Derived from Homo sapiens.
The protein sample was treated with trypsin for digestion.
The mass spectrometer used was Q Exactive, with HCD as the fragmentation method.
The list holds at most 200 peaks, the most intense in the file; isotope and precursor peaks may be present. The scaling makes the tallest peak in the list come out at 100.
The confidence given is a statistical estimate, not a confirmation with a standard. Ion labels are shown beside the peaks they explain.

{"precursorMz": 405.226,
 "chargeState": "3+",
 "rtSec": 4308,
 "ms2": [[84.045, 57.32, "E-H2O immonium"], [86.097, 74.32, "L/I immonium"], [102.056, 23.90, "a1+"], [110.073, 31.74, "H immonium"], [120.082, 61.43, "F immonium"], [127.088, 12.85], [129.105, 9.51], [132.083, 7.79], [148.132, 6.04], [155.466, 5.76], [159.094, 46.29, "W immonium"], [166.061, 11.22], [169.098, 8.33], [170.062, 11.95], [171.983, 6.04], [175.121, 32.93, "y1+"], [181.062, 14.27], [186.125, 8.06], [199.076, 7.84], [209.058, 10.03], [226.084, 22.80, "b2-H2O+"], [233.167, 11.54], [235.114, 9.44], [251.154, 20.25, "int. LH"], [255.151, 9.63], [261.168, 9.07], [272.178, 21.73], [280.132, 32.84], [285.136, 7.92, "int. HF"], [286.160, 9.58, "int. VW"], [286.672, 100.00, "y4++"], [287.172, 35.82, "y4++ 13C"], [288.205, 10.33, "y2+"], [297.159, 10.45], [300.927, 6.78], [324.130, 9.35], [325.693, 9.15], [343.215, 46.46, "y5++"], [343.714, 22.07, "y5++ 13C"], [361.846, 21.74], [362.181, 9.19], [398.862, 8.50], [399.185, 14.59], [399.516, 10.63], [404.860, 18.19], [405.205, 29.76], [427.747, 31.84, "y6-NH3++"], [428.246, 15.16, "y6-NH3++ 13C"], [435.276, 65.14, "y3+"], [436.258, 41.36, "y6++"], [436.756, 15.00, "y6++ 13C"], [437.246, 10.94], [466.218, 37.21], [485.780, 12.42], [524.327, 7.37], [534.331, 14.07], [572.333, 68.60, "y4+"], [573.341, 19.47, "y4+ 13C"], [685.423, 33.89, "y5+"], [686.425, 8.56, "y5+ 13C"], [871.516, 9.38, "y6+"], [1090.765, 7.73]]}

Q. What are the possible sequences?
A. ENVWLHFIR
Est. probability: 99%

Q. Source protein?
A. Procollagen-lysine,2-oxoglutarate 5-dioxygenase 2 (PLOD2, O00469), residues 619 to 627.

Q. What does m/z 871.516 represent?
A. m/z 871.516 is y6+: the last 6 residues (WLHFIR), charge 1+.